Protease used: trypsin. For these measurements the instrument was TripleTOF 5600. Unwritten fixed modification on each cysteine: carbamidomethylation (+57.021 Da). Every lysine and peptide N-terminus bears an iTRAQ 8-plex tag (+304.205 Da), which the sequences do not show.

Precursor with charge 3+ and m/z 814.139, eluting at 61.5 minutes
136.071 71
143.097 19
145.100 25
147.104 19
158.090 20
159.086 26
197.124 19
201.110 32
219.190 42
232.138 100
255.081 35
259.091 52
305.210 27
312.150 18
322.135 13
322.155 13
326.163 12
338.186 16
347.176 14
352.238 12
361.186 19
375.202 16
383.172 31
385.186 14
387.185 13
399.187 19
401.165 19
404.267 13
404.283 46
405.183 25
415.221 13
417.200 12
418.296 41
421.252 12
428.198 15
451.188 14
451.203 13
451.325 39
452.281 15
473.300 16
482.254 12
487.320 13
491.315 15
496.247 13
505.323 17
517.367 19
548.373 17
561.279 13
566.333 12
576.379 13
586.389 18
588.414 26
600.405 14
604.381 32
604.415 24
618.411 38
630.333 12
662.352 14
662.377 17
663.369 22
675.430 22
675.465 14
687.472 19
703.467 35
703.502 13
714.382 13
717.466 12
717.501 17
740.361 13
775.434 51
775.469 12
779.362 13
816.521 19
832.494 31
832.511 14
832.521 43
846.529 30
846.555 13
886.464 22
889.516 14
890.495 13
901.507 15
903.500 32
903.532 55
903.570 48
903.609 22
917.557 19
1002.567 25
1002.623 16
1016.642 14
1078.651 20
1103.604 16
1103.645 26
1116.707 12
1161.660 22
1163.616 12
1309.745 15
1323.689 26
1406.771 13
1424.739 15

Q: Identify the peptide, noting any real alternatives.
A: VSLVEALTGYTVQLTTLDGR
Confidence: near certain

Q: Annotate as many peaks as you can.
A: 232.138 -> y2; 903.532 -> b6; 775.434 -> y7; 404.283 -> b1; 703.467 -> b4; 903.500 -> y8; 1323.689 -> y12; 1002.567 -> y9; 886.464 -> y8-17; 158.090 -> y1-17; 586.389 -> b3-18; 1103.604 -> y10; 473.300 -> b2-18; 491.315 -> b2; 1424.739 -> y13; 662.352 -> y6; 832.511 -> b5; 1016.642 -> b7; 415.221 -> int(EALT)

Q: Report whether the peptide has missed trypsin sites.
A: There are none.